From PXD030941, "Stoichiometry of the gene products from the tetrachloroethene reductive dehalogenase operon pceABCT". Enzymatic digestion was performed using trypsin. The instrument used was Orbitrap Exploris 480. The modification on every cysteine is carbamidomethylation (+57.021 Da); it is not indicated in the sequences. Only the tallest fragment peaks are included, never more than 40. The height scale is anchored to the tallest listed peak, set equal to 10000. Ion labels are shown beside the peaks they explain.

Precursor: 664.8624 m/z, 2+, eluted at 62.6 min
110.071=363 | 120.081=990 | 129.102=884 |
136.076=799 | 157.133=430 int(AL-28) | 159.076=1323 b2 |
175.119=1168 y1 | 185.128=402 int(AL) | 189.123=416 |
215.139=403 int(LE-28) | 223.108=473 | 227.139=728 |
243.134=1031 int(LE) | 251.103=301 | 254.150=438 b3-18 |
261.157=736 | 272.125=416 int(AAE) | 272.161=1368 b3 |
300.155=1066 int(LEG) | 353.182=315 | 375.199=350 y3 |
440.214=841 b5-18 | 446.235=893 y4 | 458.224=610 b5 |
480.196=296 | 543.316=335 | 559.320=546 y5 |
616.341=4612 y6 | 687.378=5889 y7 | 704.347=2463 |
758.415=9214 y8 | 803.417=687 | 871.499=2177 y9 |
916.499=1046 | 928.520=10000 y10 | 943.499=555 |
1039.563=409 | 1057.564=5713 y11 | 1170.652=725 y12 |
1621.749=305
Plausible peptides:
* SALEGLAAGLAAER (firm)
Modifications: none
Molecular formula: C56H97N17O20
Monoisotopic mass: 1327.7096 Da
Error: +0.5 ppm
Bond coverage: 11 of 13
Neutral mass: 1327.710 Da